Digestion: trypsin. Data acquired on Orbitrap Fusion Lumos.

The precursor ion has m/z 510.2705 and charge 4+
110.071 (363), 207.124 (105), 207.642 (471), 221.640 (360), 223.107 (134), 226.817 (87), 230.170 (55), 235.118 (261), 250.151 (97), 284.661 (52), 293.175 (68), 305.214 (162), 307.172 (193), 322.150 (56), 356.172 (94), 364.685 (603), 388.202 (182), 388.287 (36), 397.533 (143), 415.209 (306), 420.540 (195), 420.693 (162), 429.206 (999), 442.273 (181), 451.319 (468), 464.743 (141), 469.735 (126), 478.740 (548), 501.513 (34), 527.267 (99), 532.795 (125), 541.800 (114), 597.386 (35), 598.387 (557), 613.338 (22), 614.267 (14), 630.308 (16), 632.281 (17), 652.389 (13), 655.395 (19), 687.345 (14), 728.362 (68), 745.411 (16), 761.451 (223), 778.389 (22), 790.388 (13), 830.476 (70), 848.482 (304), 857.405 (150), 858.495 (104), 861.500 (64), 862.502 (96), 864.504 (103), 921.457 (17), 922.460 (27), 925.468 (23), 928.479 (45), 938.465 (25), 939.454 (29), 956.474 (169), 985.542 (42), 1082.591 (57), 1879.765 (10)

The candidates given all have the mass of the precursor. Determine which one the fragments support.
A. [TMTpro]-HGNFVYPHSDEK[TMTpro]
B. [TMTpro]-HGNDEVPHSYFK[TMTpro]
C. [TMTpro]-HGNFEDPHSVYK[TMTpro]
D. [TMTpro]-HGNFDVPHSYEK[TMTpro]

It's B: [TMTpro]-HGNDEVPHSYFK[TMTpro].

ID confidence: firm
Fragment assignments: imm. H = 110.071, internal PH-CO = 207.124, b1++ = 221.640, internal PH = 235.118, b2++ = 250.151, whole tag = 305.214, b3++ = 307.172, internal PHS = 322.150, b4-NH3++ = 356.172, b4++ = 364.685, b8+++ = 397.533, b5-NH3++ = 420.693, b5++ = 429.206, b1 = 442.273, y1 = 451.319, b6-H2O++ = 469.735, b6++ = 478.740, b7++ = 527.267, y6-H2O++ = 532.795, y6++ = 541.800, y2 = 598.387, b3 = 613.338, b9-H2O++ = 630.308, internal PHSYF = 632.281, b4 = 728.362, y3 = 761.451, y11-NH3++ = 790.388, y4-H2O = 830.476, y4 = 848.482, b5 = 857.405, a6 = 928.479, b6-H2O = 938.465, b6-NH3 = 939.454, b6 = 956.474, y5 = 985.542, y6 = 1082.591